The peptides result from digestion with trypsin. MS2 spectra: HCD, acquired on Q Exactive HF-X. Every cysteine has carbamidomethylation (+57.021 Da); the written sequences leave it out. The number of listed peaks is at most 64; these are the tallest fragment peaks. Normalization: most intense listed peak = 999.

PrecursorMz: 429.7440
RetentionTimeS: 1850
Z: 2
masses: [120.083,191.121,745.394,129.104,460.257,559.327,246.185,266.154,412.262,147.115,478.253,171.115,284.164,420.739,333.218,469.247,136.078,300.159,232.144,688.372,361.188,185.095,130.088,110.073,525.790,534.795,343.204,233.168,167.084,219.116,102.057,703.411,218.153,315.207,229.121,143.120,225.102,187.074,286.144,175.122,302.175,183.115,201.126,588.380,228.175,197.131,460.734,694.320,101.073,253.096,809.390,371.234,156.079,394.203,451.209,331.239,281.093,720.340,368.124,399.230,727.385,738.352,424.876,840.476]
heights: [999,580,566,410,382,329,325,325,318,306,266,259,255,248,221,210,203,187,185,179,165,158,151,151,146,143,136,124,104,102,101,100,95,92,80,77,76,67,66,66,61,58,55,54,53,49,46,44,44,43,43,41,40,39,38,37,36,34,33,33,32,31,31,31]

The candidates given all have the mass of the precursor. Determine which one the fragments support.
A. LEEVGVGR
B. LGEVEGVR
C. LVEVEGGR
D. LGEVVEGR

D - LGEVVEGR. b and y ion matches: 3 for A, 8 for B, 3 for C and 10 for D.

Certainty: very strong, 99%
Assigned peaks: 102.057 (imm. E); 143.120 (a(2)); 171.115 (b(2)); 175.122 (y(1)); 232.144 (y(2)); 286.144 (int(GEV)); 300.159 (b(3)); 361.188 (y(3)); 371.234 (a(4)); 399.230 (b(4)); 420.739 (precursor-H2O 2+); 460.257 (y(4)); 559.327 (y(5)); 688.372 (y(6)); 727.385 (y(7)-H2O); 745.394 (y(7))